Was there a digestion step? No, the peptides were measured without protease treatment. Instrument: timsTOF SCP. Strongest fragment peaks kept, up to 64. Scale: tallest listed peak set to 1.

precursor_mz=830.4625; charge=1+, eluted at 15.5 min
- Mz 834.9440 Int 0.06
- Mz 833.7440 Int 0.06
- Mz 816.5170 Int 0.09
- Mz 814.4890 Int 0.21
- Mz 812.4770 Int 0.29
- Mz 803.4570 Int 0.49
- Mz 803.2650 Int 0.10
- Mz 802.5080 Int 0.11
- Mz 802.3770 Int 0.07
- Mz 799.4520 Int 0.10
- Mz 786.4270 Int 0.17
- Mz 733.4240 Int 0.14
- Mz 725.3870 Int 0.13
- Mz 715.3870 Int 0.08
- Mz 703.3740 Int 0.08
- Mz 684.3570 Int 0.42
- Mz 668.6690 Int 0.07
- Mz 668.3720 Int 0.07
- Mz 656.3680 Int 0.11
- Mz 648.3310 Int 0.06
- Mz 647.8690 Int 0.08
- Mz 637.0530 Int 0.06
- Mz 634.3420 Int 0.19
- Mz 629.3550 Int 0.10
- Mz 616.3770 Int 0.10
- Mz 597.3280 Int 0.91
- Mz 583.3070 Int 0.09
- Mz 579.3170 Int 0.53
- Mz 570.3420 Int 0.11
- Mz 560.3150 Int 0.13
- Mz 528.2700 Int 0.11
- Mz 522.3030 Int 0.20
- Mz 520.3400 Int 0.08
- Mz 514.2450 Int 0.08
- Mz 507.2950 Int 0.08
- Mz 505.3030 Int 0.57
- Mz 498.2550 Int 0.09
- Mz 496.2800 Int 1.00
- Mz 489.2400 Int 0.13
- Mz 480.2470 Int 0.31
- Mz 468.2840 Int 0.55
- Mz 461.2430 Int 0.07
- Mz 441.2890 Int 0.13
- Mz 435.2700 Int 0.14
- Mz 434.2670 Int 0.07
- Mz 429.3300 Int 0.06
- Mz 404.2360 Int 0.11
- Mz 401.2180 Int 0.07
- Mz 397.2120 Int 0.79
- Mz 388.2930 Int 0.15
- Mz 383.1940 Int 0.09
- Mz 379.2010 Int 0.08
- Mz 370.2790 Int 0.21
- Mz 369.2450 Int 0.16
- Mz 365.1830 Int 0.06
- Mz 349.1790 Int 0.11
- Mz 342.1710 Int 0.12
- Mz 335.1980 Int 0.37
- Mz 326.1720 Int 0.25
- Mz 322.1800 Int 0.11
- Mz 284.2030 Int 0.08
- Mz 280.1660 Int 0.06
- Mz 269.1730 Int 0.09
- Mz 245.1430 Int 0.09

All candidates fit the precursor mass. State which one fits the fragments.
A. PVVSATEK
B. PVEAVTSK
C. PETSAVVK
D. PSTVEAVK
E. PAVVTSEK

B, peptide PVEAVTSK.

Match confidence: firm, 99%
Fragment annotation:
- 326.1720: b3
- 335.1980: y3
- 379.2010: b4-H2O
- 397.2120: b4
- 434.2670: y4
- 468.2840: a5
- 496.2800: b5
- 505.3030: y5
- 579.3170: b6-H2O
- 597.3280: b6
- 634.3420: y6
- 656.3680: a7
- 684.3570: b7
- 715.3870: y7-H2O
- 733.4240: y7
- 812.4770: precursor-H2O